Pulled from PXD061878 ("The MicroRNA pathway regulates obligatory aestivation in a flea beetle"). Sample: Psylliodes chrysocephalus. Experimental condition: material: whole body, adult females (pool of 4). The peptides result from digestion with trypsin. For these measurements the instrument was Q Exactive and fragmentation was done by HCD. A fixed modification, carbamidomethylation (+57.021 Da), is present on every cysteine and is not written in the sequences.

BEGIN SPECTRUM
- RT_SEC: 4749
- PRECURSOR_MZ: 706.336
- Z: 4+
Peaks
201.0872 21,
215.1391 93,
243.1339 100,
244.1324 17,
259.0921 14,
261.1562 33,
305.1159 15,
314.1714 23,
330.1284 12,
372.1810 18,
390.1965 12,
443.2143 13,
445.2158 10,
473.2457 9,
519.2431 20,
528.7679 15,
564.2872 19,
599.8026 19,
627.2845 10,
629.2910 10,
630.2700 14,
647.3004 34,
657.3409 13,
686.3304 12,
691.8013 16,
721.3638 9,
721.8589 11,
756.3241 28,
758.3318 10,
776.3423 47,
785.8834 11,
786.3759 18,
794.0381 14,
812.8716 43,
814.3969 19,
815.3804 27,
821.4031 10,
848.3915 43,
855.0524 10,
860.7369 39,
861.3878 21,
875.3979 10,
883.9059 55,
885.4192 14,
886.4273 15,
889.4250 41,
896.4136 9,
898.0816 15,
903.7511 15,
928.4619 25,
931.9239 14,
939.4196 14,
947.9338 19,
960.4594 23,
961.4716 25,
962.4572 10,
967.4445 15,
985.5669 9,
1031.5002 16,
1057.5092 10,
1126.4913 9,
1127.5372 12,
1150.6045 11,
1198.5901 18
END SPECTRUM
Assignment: LEAEKDELQAALEEAEAALEQEENK and a sodium ion in place of a proton (+21.982 Da), position not fixed by the fragments - 90%
Protein: Myosin heavy chain, muscle (PSYICH_LOCUS1747, A0A9P0CBR1)
Location: 1530-1554
Measured neutral mass: 2821.315 Da
What each peak is: y2 261.1562, y3 390.1965, y4 519.2431, y5 647.3004, y6 776.3423, y7 889.4250, y7²⁺ 445.2158, y8 960.4594, y9 1031.5002, y11²⁺ 627.2845, y12²⁺ 691.8013, y13²⁺ 756.3241, y14²⁺ 812.8716, y15²⁺ 848.3915, y16²⁺ 883.9059, y17²⁺ 947.9338, y20²⁺ 1126.4913, y21³⁺ 794.0381, y23³⁺ 860.7369, y24³⁺ 903.7511, b2 243.1339, b3 314.1714, b4 443.2143, b6 686.3304, b7 815.3804, b8 928.4619, b9²⁺ 528.7679, b10 1127.5372, b10²⁺ 564.2872, b11 1198.5901, b11²⁺ 599.8026, b16²⁺ 896.4136, b17²⁺ 931.9239, b18²⁺ 967.4445, y2-NH3 244.1324, y3-H2O 372.1810, y5-H2O 629.2910, y5-NH3 630.2700, y6-H2O 758.3318, y16-NH3²⁺ 875.3979, y17-NH3²⁺ 939.4196, a2 215.1391, internal EA 201.0872, internal EE 259.0921, internal EAE 330.1284